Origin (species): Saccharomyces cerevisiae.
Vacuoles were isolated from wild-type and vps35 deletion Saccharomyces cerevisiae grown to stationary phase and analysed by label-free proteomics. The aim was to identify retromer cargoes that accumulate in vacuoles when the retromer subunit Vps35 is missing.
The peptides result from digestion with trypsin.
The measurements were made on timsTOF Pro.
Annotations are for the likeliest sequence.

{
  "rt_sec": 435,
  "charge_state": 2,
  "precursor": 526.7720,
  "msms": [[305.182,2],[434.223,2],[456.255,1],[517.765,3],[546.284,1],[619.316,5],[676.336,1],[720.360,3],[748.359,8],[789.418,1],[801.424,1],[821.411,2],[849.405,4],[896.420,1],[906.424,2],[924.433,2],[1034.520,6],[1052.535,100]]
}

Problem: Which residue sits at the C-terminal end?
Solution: That is lysine (K).

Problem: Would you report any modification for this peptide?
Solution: No modification to report.

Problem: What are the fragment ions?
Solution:
y3+: 305.182
y4+: 434.223
b4+: 456.255
precursor-H2O++: 517.765
b5+: 619.316
a6+: 720.360
b6+: 748.359
a7+: 821.411
b7+: 849.405
b8+: 906.424
precursor+: 1052.535

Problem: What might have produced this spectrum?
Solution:
#1 RGEIYETGK (0.99)

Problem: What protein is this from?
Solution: Acyl-CoA desaturase 1 (OLE1, P21147), residues 500 to 508.

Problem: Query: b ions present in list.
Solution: b4, b5, b6, b7 and b8.

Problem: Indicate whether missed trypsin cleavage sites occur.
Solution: 1, after R1.